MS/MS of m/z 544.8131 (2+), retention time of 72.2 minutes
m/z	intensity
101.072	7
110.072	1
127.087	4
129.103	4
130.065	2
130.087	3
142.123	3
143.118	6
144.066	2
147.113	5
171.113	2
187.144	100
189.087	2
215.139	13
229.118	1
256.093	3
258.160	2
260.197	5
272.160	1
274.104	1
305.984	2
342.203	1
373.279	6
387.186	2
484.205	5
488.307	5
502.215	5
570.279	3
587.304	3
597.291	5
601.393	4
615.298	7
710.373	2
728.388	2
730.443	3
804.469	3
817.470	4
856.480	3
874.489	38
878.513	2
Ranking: {"TLGSELDLLK": "confident"}
PTMs: none | Precursor error: -0.8 ppm | Matched intensity: 76% | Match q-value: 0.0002 | Protein match: Ribosome-binding ATPase YchF (ychF, Q182Z7) | Organism: Clostridioides difficile
Matched peaks:
101.072	7	?
110.072	1	?
127.087	4	?
129.103	4	y1-H2O
130.065	2	?
130.087	3	y1-NH3
142.123	3	?
143.118	6	internal-LG-CO
144.066	2	?
147.113	5	y1
171.113	2	internal-LG
187.144	100	a2
189.087	2	?
215.139	13	b2
229.118	1	internal-LD
256.093	3	internal-GSE-H2O
258.160	2	?
260.197	5	y2
272.160	1	b3
274.104	1	internal-GSE
305.984	2	?
342.203	1	internal-LDL
373.279	6	y3
387.186	2	internal-LGSE
484.205	5	?
488.307	5	y4
502.215	5	?
570.279	3	?
587.304	3	?
597.291	5	?
601.393	4	y5
615.298	7	?
710.373	2	?
728.388	2	?
730.443	3	?
804.469	3	?
817.470	4	y7
856.480	3	y8-H2O
874.489	38	y8
878.513	2	?

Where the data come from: The sample derives from Clostridioides difficile 630. Enzyme used for proteolysis: trypsin. Acquisition details: instrument Q Exactive HF, fragmentation HCD.